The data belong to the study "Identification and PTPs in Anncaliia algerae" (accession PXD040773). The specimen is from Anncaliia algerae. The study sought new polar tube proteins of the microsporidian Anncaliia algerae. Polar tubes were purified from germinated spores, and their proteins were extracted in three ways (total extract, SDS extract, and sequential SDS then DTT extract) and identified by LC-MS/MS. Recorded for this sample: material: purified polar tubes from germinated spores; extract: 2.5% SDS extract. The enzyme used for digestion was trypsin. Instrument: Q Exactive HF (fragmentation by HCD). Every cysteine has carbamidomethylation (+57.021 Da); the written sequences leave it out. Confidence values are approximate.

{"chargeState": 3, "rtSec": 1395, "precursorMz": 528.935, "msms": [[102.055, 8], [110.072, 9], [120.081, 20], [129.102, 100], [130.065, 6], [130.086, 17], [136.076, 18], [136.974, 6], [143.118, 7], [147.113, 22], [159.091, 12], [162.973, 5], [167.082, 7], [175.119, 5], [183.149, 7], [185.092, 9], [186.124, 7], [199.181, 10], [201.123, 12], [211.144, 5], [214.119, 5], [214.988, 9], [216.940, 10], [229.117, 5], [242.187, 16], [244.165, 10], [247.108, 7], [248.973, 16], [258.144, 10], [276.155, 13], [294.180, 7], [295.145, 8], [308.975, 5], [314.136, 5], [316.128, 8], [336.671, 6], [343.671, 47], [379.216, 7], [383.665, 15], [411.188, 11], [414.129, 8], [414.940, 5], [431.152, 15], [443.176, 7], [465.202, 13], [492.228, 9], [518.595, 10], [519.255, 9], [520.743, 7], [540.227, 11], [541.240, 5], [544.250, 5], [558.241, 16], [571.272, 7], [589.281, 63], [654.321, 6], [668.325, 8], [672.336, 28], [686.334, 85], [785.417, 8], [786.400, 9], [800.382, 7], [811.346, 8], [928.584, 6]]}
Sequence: IKWEDINPPSEEK
Match confidence: confident
Modifications: none
Calculated monoisotopic mass: 1583.7831 Da
Share of listed intensity explained: 64%
Bonds covered: 8 of 12
Protein: UTP--glucose-1-phosphate uridylyltransferase (H312_00480, A0A059F400)
Residues: 52-64
Precursor neutral mass: 1583.783 Da
Fragment assignments:
102.055: imm. E
129.102: y1-18
130.086: y1-17
147.113: y1
159.091: imm. W
167.082: PS-18 internal
185.092: PS internal
201.123: DI-28 internal
229.117: DI internal
242.187: b2
258.144: y2-18
276.155: y2
295.145: y5^2+
314.136: PSE internal
316.128: WE internal
336.671: b5^2+
343.671: y6^2+
411.188: PPSE internal
443.176: PSEE internal
492.228: y4
540.227: PPSEE internal
571.272: y5-18
589.281: y5
654.321: b5-18
668.325: y6-18
672.336: b5
686.334: y6
785.417: b6
800.382: y7